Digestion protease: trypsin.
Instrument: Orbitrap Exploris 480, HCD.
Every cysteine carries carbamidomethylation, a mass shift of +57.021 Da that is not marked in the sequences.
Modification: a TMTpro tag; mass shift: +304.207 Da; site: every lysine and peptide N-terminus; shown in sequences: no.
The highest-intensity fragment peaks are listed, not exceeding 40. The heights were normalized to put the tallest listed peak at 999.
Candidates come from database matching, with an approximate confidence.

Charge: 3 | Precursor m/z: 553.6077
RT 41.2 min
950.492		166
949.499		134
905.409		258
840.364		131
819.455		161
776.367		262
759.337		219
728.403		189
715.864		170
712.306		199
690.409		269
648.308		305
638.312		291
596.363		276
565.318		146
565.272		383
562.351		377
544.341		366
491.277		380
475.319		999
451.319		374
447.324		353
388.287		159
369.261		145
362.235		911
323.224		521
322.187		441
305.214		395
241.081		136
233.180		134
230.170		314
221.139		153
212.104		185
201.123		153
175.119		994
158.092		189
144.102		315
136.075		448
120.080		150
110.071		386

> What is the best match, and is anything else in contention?
1. GISQEQM(ox)NEFR	99%

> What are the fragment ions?
ion	m/z
imm. F	120.080
y1-NH3	158.092
y1	175.119
internal-IS	201.123
tag ion	305.214
y2	322.187
b1	362.235
a2	447.324
b2	475.319
b3-H2O	544.341
b3	562.351
y4	565.272
y5-CH4SO	648.308
b4	690.409
y5	712.306
y6-CH4SO	776.367
b5	819.455
y6	840.364
y7-CH4SO	905.409

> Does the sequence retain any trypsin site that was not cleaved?
Count: 0.